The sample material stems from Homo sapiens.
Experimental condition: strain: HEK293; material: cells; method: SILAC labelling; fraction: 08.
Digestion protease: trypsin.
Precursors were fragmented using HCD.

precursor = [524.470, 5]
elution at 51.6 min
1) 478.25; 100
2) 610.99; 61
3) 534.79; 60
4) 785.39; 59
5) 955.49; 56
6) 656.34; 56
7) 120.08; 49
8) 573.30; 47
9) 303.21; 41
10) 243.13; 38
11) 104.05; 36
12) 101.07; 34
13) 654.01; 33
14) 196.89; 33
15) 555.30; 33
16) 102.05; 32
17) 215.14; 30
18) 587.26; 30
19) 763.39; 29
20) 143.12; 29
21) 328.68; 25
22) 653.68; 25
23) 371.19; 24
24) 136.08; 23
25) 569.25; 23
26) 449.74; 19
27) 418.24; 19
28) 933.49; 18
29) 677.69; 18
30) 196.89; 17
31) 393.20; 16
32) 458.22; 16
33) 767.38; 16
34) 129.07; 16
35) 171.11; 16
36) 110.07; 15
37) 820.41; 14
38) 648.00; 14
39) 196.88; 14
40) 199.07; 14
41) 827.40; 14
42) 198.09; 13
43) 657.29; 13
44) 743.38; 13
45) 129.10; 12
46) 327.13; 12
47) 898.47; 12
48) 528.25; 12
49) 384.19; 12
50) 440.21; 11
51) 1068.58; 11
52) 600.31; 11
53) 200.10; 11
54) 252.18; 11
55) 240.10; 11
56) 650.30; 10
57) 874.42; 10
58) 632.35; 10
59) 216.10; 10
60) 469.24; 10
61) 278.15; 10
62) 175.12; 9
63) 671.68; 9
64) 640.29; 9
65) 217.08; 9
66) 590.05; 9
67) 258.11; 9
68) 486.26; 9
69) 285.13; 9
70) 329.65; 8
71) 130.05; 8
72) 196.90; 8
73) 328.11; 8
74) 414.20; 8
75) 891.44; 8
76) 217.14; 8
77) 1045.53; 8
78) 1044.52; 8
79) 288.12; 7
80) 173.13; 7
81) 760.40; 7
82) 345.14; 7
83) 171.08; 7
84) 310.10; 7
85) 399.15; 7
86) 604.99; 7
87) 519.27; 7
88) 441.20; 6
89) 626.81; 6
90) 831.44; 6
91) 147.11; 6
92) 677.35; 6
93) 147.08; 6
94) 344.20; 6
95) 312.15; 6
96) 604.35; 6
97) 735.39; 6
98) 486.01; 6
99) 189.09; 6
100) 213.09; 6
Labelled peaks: 478.25 y8 2+, 534.79 y9 2+, 785.39 y6, 955.49 y8, 656.34 y5, 120.08 imm F, 303.21 y2, 243.13 b2, 104.05 imm M, 101.07 imm Q, 555.30 y4, 102.05 imm E, 215.14 a2, 587.26 b5, 143.12 internal-LG-CO, 328.68 y5 2+, 371.19 b3, 569.25 b5-H2O, 449.74 y7 2+, 418.24 y3, 393.20 y6 2+, 458.22 b4, 767.38 y6-H2O, 171.11 internal-LG, 110.07 imm H, 199.07 internal-SE-H2O, 198.09 internal-QS-H2O, 129.10 y1-H2O, 327.13 internal-EQS-H2O, 898.47 y7, 384.19 y6-H2O 2+, 440.21 b4-H2O, 1068.58 y9, 200.10 internal-AQ, 240.10 internal-EQ-H2O, 216.10 internal-QS, 469.24 y8-H2O 2+, 278.15 y4 2+, 640.29 b6-H2O, 217.08 internal-SE, 258.11 internal-EQ, 288.12 internal-SEA, 345.14 internal-EQS, 441.20 b4-NH3, 147.11 y1, 189.09 internal-SE-CO
Call: LEQSEAQLGRGSFM(ox)LGLETHDRK
Certainty: probable, 90%
PTMs: oxidation on M14; Chemical formula: C110H180N34O38S; Matched intensity: 61%; Backbone bonds with an ion: 13 of 22; Source protein: COP9 signalosome complex subunit 5 (COPS5, Q92905); Organism: Homo sapiens; Stretches of unproven order: L1-E2, A6-M14